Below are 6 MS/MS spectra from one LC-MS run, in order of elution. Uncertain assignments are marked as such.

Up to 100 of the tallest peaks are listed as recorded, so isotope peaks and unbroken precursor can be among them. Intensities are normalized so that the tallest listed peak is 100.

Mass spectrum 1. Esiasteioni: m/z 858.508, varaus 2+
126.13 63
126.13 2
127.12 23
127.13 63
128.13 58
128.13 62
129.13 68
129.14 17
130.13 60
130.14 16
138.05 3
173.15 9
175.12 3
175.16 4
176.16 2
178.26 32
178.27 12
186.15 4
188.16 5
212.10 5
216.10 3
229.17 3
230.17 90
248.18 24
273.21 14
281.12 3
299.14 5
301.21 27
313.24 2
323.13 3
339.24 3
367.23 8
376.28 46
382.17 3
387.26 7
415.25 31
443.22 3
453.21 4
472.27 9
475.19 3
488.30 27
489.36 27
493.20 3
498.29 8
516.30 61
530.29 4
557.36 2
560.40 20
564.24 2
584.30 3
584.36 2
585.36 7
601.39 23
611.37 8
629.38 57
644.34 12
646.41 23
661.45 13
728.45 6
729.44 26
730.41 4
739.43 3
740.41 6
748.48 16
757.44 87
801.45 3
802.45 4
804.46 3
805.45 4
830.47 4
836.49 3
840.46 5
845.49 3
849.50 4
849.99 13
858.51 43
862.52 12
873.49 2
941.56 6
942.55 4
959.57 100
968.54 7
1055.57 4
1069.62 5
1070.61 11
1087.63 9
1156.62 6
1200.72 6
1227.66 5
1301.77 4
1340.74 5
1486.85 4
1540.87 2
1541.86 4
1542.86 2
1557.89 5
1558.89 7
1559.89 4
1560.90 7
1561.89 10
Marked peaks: y1 +K(+229.16) = 376.28, y2 +L = 489.36, y3 +A = 560.40, y4 +T = 661.45, y5 +S = 748.48, y6 +N = 862.52, y7 +P = 959.57, y8 +Q = 1087.63, y9 +L = 1200.72, y10 +T = 1301.77, b1 +(+229.16)-A = 301.21, b2 +N = 415.25, b3 +T = 516.30, b4 +L = 629.38, b5 +Q = 757.44, b7 +PN = 968.54, b8 +S = 1055.57, b9 +T = 1156.62, b10 +A = 1227.66, b11 +L = 1340.74, y6-NH3 = 845.49, y7-H2O = 941.56, y7-NH3 = 942.55, y8-H2O = 1069.62, y8-NH3 = 1070.61, b3-H2O = 498.29, b4-H2O = 611.37, b5-H2O = 739.43, b5-NH3 = 740.41, b6-H2O = 836.49, a1 = 273.21, a2 = 387.26, a3 = 488.30, a4 = 601.39, a5 = 729.44, precursor-H2O++ = 849.50, precursor-NH3++ = 849.99, precursor++ = 858.51, internal PN = 212.10, internal NT = 216.10, internal PNS-H2O = 281.12, internal PNS = 299.14, internal PNSTAL = 584.30, whole tag = 230.17, tag reporter = 126.13, tag reporter = 126.13, tag reporter = 127.12, tag reporter = 127.13, tag reporter = 128.13, tag reporter = 128.13, tag reporter = 129.13, tag reporter = 129.14, tag reporter = 130.13, tag reporter = 130.14
Likeliest peptide: (+229.16)-ANTLQPNSTALK(+229.16), confident, 99%
Elemental formula: C69[13C]8H132N18[15N]2O23

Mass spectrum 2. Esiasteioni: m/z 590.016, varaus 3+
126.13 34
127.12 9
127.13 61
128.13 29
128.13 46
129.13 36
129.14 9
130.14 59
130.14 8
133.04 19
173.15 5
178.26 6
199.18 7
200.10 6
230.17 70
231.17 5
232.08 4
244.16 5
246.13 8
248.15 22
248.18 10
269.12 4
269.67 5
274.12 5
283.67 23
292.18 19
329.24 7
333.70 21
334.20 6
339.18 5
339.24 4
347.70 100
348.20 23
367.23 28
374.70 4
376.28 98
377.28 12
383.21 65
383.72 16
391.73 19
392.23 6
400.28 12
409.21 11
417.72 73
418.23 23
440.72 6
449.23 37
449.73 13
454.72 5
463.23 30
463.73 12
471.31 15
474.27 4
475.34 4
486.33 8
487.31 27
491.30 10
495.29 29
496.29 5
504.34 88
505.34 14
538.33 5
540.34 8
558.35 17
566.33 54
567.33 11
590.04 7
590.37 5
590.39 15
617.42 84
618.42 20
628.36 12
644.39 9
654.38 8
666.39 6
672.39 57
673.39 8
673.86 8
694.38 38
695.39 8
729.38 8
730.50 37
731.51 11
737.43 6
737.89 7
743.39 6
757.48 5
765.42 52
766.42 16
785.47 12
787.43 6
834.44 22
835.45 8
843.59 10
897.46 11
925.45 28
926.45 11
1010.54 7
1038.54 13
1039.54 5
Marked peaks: y1 +K(+229.16) = 376.28, y2 +Q = 504.34, y3 +L = 617.42, y4 +L = 730.50, y5 +L = 843.59, b1 +(+229.16)-H = 367.23, b2 +Q = 495.29, b2++ = 248.15, b3 +A = 566.33, b3++ = 283.67, b4 +Q = 694.38, b4++ = 347.70, b5 +A = 765.42, b5++ = 383.21, b6 +C(+57.02) = 925.45, b6++ = 463.23, b7 +L = 1038.54, y2-H2O = 486.33, y2-NH3 = 487.31, y2-NH3++ = 244.16, b4-NH3++ = 339.18, b5-NH3++ = 374.70, b6-NH3++ = 454.72, a1 = 339.24, a3 = 538.33, a4 = 666.39, a5 = 737.43, a6 = 897.46, a7 = 1010.54, internal QA = 200.10, internal AC(+57.02) = 232.08, internal C(+57.02)L-CO = 246.13, internal C(+57.02)L = 274.12, imm. C(cam) = 133.04, whole tag = 230.17, tag reporter = 126.13, tag reporter = 127.12, tag reporter = 127.13, tag reporter = 128.13, tag reporter = 128.13, tag reporter = 129.13, tag reporter = 129.14, tag reporter = 130.14, tag reporter = 130.14, whole tag M+1 = 231.17, b4++ M+1 = 348.20, y1 M+1 = 377.28, b5++ M+1 = 383.72, b6++ M+1 = 463.73, b2 M+1 = 496.29, y2 M+1 = 505.34, b3 M+1 = 567.33, y3 M+1 = 618.42, b4 M+1 = 695.39, y4 M+1 = 731.51, b5 M+1 = 766.42, b6 M+1 = 926.45, b7 M+1 = 1039.54
Likeliest peptide: (+229.16)-HQAQAC(+57.02)LLLQK(+229.16), confident, 99%
Elemental formula: C72[13C]8H136N20[15N]2O20S
Likely interfering peptide: (+229.16)-VAASNIVQMK(+229.16)DDHDK(+229.16), 4+, precursor 590.33. Ions: b2 = 400.28, b3 = 471.31, y2 = 491.30, b4 = 558.35, y3 = 628.36, b5 = 672.39, y4 = 743.39, b6 = 785.47

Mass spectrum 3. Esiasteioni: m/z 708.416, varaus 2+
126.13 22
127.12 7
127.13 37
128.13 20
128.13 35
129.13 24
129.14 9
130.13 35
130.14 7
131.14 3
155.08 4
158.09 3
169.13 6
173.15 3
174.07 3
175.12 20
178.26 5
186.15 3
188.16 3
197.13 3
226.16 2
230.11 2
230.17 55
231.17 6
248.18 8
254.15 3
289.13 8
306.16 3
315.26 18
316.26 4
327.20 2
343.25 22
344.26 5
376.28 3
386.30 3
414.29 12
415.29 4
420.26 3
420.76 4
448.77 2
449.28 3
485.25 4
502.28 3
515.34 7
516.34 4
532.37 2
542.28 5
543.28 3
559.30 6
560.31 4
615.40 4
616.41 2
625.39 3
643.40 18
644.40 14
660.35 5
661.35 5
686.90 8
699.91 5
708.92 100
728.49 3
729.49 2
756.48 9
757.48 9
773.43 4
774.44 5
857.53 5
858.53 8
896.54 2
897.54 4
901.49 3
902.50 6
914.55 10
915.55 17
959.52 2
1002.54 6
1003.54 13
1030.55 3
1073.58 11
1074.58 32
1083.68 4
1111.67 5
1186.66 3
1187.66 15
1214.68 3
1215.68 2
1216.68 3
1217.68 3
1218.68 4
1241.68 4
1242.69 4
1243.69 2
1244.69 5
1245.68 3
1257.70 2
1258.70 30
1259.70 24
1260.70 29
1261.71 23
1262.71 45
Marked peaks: y1 +R = 175.12, y2 +M = 306.16, y4 +PV = 502.28, y5 +G = 559.30, y6 +T = 660.35, y7 +L = 773.43, y8 +Q = 901.49, y9 +T = 1002.54, y10 +A = 1073.58, b1 +(+229.16)-L = 343.25, b2 +A = 414.29, b3 +T = 515.34, b4 +Q = 643.40, b5 +L = 756.48, b6 +T = 857.53, b7 +G = 914.55, y1-NH3 = 158.09, y2-NH3 = 289.13, y4-NH3 = 485.25, y5-NH3 = 542.28, b4-H2O = 625.39, b7-H2O = 896.54, a1 = 315.26, a2 = 386.30, a4 = 615.40, a5 = 728.49, internal GPV = 254.15, whole tag = 230.17, tag reporter = 126.13, tag reporter = 127.12, tag reporter = 127.13, tag reporter = 128.13, tag reporter = 128.13, tag reporter = 129.13, tag reporter = 129.14, tag reporter = 130.13, tag reporter = 130.14, tag reporter = 131.14, whole tag M+1 = 231.17, a1 M+1 = 316.26, b1 M+1 = 344.26, b2 M+1 = 415.29, b3 M+1 = 516.34, y5-NH3 M+1 = 543.28, y5 M+1 = 560.31, a4 M+1 = 616.41, b4 M+1 = 644.40, a5 M+1 = 729.49
Likeliest peptide: (+229.16)-LATQLTGPVMR, confident, 99%
Elemental formula: C59[13C]4H111N16[15N]O17S

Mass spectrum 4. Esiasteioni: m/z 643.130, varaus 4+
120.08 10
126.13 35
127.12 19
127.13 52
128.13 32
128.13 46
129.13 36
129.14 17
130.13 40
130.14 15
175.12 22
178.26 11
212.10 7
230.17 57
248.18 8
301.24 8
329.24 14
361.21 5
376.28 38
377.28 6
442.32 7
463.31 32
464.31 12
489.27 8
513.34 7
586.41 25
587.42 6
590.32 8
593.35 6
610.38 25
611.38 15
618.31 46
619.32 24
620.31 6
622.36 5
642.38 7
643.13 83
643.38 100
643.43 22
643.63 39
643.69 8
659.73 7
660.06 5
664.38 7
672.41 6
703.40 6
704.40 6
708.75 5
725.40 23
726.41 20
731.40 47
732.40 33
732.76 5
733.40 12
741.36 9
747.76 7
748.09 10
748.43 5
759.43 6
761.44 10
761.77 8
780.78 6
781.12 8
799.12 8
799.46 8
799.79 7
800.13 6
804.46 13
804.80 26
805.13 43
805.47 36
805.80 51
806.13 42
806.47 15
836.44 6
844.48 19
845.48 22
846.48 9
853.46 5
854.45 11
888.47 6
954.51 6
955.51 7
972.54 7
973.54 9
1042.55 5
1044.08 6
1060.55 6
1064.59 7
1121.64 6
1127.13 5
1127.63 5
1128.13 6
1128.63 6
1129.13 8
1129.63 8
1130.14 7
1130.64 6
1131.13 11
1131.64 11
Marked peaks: y1 +R = 175.12, y5 = 593.35, y6 +A = 664.38, y14++ = 1064.59, y15+++ +I = 747.76, b1 +(+229.16)-V = 329.24, b2 +I = 442.32, b4 +TE = 672.41, b11+++ = 659.73, b12+++ +F = 708.75, b14+++ +AS = 761.44, a1 = 301.24, precursor++++ = 643.13, imm. F = 120.08, whole tag = 230.17, tag reporter = 126.13, tag reporter = 127.12, tag reporter = 127.13, tag reporter = 128.13, tag reporter = 128.13, tag reporter = 129.13, tag reporter = 129.14, tag reporter = 130.13, tag reporter = 130.14, precursor++++ M+1 = 643.38, precursor++++ M+2 = 643.63, b11+++ M+1 = 660.06, y15+++ M+1 = 748.09, y15+++ M+2 = 748.43, b14+++ M+1 = 761.77
Likeliest peptide: (+229.16)-VITEEEK(+229.16)NFK(+229.16)AFASLR, confident, 99%
Elemental formula: C109[13C]12H196N25[15N]3O32
Likely interfering peptide: (+229.16)-MQELLQTQDFSK(+229.16), 3+, precursor 642.69. Ions: y1 = 376.28, y2 = 463.31, b2 = 489.27, y3 = 610.38, b3 = 618.31, y4 = 725.40, b4 = 731.40, b5 = 844.48, y5 = 853.46, y6 = 954.51, b6 = 972.54

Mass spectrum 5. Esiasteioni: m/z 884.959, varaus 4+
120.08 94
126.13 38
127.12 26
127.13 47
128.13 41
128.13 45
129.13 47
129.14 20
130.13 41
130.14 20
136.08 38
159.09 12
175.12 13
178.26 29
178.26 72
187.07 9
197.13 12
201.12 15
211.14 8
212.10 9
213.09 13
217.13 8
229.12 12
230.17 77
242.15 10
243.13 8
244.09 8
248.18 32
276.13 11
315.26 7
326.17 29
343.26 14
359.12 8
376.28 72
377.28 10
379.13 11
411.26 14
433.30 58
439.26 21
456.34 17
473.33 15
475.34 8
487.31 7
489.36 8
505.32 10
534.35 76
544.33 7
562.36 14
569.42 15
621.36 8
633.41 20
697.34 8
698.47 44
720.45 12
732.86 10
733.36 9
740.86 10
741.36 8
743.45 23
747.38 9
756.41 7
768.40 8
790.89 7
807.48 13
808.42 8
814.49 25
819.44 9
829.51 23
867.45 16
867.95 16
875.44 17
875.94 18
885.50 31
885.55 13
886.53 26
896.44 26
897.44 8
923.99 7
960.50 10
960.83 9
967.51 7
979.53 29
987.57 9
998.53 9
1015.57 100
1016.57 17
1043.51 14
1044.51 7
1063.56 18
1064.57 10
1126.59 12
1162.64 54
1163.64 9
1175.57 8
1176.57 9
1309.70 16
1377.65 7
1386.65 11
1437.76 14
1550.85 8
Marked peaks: y1 +R = 175.12, y7 = 747.38, y11 = 1175.57, b12++ = 697.34, b13++ +A = 732.86, b16++ +VLG = 867.45, b17++ +I = 923.99, y21-H2O++ = 1063.56, y26-H2O++ = 1309.70, whole tag = 230.17, tag reporter = 126.13, tag reporter = 127.12, tag reporter = 127.13, tag reporter = 128.13, tag reporter = 128.13, tag reporter = 129.13, tag reporter = 129.14, tag reporter = 130.13, tag reporter = 130.14, b13++ M+1 = 733.36, b16++ M+1 = 867.95, y11 M+1 = 1176.57
Likeliest peptide: (+229.16)-EAPADMGAHQGVAVLGIALIAM(+15.99)GEEIGAEMALR, possible, 55%; (+229.16)-EAPADM(+15.99)GAHQGVAVLGIALIAMGEEIGAEMALR, unlikely, 30%

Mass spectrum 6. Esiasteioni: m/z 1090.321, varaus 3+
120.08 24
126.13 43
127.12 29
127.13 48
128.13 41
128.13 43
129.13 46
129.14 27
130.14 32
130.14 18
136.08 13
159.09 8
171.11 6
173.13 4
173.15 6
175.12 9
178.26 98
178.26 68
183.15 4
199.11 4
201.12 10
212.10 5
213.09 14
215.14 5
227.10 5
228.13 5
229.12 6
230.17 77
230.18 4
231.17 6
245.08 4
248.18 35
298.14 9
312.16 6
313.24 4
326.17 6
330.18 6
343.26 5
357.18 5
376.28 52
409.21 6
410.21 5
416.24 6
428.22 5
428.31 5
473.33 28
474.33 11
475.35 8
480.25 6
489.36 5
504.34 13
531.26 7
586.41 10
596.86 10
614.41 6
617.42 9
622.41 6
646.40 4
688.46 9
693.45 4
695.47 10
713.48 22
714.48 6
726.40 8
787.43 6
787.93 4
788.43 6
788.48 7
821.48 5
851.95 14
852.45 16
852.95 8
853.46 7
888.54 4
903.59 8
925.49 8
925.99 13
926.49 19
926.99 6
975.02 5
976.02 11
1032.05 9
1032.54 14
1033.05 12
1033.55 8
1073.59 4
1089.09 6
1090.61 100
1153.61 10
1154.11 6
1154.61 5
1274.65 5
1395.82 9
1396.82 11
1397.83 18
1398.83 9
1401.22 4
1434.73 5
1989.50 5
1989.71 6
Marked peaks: y1 +K(+229.16) = 376.28, y2 +V = 475.35, y3 +F = 622.41, y4 +A = 693.45, y6 +PI = 903.59, b2 +(+229.16)-VV = 428.31, b4 +VS = 614.41, b5 +V = 713.48, b5-H2O = 695.47, a4 = 586.41, imm. F = 120.08, whole tag = 230.17, tag reporter = 126.13, tag reporter = 127.12, tag reporter = 127.13, tag reporter = 128.13, tag reporter = 128.13, tag reporter = 129.13, tag reporter = 129.14, tag reporter = 130.14, tag reporter = 130.14, whole tag M+1 = 231.17, b5 M+1 = 714.48
Likeliest peptide: (+229.16)-VVVSVPAEVTVILLDIEGTTTPIAFVK(+229.16), probable, 90%
Elemental formula: C147[13C]8H260N30[15N]2O43

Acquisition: Sample species: Cricetulus griseus. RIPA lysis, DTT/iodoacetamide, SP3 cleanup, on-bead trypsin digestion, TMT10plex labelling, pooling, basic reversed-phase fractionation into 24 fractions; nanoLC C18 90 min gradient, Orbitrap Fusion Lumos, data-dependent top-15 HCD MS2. The sample: tmt channels: CHO-K1-IgG cells, CHL-YN-IgG cells, lung tissue (triplicates); fraction: 12. Digest: trypsin. For these measurements the instrument was Orbitrap Fusion Lumos and fragmentation was done by HCD.